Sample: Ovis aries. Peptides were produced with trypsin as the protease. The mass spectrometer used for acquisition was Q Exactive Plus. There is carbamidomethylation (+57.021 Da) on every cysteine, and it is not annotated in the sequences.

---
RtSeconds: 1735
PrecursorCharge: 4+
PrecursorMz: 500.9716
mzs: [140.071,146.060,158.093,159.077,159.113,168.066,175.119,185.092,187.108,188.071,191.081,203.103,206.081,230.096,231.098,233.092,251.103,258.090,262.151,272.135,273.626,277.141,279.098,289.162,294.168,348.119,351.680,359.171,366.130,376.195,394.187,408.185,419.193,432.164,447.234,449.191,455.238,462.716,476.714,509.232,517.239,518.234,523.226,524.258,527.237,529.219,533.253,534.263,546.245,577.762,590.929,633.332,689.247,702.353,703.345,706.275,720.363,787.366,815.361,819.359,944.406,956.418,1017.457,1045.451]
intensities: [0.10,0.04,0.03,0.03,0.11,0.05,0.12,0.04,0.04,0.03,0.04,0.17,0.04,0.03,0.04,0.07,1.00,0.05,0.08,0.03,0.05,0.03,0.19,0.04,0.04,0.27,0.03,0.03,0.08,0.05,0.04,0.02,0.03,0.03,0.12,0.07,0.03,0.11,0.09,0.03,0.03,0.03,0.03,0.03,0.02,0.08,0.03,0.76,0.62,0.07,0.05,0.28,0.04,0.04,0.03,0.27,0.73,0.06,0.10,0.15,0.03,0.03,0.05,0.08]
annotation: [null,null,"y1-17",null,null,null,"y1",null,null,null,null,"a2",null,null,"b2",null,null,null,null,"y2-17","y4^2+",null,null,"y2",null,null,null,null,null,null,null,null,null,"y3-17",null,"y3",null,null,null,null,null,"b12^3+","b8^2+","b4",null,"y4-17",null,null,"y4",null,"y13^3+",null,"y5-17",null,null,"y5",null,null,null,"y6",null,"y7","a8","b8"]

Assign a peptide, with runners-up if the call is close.
1. TEHRPCTYHLCPCNR, probability 99%